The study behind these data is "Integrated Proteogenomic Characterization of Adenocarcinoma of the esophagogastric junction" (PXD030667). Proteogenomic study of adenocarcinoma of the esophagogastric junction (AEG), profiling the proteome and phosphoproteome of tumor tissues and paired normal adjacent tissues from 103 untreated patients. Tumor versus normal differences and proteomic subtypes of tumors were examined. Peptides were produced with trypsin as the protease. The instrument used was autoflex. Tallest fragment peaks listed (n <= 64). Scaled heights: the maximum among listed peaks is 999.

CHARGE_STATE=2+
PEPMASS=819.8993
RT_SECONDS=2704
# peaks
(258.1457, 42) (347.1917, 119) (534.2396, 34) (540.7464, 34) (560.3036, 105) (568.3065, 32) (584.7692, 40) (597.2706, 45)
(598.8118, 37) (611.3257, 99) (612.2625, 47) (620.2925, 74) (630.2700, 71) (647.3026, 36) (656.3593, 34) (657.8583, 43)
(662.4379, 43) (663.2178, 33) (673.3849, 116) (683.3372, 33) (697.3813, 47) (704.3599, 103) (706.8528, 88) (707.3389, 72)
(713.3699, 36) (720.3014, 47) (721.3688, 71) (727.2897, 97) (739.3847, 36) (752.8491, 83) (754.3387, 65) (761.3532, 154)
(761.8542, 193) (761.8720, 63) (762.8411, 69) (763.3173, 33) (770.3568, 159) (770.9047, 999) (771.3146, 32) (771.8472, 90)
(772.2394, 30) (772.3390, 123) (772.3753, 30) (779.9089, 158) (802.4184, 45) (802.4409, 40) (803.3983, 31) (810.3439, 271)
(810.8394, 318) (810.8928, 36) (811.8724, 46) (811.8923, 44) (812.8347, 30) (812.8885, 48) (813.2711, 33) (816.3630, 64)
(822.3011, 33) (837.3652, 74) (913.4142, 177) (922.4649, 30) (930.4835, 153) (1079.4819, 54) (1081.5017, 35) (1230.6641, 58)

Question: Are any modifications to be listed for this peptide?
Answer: Yes. The peptide carries the following: phosphorylation on S4.

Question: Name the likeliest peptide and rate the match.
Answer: KGGS[+79.9663]WIQEINVAEK
Assignment confidence: 99%
Runners-up: none in contention

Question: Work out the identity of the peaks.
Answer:
258.1457 y2-H2O
347.1917 y3
560.3036 y5
597.2706 b10 2+
611.3257 b6-H3PO4
656.3593 y6-NH3
673.3849 y6
706.8528 y13-H3PO4 2+
739.3847 b7-H3PO4
770.9047 prec-H3PO4 2+
810.8928 prec-H2O 2+
837.3652 b7
930.4835 y8
1079.4819 b9

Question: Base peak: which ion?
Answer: Peak m/z 770.9047 -> prec-H3PO4 2+: the whole peptide after loss of phosphoric acid.

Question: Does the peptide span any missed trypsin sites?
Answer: Cleavage did not occur after K1; the total is 1.

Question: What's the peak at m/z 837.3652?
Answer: The peak at m/z 837.3652 comes from b7, that is, the first 7 residues (KGGSWIQ), charge 1+.

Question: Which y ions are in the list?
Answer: y3, y5, y6 and y8.